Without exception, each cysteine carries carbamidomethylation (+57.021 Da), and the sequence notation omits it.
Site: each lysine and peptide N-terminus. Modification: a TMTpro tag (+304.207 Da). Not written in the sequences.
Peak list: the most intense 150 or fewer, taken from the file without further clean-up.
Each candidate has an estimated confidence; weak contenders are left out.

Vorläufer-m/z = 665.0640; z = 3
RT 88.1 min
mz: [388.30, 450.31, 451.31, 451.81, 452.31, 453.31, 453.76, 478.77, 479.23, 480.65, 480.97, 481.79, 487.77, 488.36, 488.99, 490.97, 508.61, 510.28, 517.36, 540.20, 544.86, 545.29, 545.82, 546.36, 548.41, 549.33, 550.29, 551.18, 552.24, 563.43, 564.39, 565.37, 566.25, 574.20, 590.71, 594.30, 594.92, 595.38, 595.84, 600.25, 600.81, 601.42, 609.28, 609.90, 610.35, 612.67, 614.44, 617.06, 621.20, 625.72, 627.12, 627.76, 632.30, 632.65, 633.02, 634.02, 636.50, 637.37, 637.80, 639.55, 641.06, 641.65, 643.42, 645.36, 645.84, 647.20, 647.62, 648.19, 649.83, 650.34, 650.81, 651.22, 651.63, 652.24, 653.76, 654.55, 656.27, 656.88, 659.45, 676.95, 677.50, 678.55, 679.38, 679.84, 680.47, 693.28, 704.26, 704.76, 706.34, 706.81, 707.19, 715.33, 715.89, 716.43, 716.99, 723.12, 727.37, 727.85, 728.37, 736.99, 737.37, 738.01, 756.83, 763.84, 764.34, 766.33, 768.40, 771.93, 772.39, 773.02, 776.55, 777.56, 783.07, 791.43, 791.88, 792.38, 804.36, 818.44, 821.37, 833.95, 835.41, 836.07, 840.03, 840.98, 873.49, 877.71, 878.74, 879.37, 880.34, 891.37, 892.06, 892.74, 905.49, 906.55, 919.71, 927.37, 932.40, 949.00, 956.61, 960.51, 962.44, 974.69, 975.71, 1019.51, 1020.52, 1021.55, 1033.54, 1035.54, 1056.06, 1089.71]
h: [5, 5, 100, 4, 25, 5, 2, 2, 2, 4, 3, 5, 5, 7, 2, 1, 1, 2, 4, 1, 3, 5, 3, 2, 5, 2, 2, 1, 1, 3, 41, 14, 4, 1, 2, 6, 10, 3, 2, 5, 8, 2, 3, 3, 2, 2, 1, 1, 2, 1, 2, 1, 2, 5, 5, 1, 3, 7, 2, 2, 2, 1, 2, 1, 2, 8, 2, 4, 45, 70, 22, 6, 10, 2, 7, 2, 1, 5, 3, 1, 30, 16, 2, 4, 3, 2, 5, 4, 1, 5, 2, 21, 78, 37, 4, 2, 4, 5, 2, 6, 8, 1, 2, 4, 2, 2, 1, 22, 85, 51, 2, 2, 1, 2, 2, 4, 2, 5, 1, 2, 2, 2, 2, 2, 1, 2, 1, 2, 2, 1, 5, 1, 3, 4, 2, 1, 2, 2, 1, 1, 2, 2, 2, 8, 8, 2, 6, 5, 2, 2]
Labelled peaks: 451.31 y1 +K, 564.39 y2 +L, 677.50 y3 +L, 776.55 y4 +V, 544.86 y7²⁺ +NPT, 716.43 y10²⁺ +DDI, 773.02 y11²⁺ +L, 792.38 b5, 905.49 b6 +I, 1019.51 b7 +N, 715.89 b11²⁺, 772.39 b12²⁺ +L, 649.83 b10-H2O²⁺, 565.37 y2 iso1, 678.55 y3 iso1
Leading candidate: SGLDDINPTVLLK [0.99]
Mods: only the fixed ones | Mass error: -2.5 ppm | Protein match: Prostaglandin G/H synthase 2 (PTGS2, P35354) | Taxon: Homo sapiens | Residues the ladder does not order: S1-G2, P8-T9

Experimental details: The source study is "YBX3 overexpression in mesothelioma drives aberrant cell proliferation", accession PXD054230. Sample: Homo sapiens. Sample details: material: cultured cells; mixed conditions: mesothelioma patient-derived cell lines 7T, 8T, 13T and healthy primary control cells. The peptides result from digestion with trypsin. Fragmentation was carried out by CID, with Orbitrap Fusion Lumos as the instrument. The fragment scans are low resolution (about ±0.5 m/z).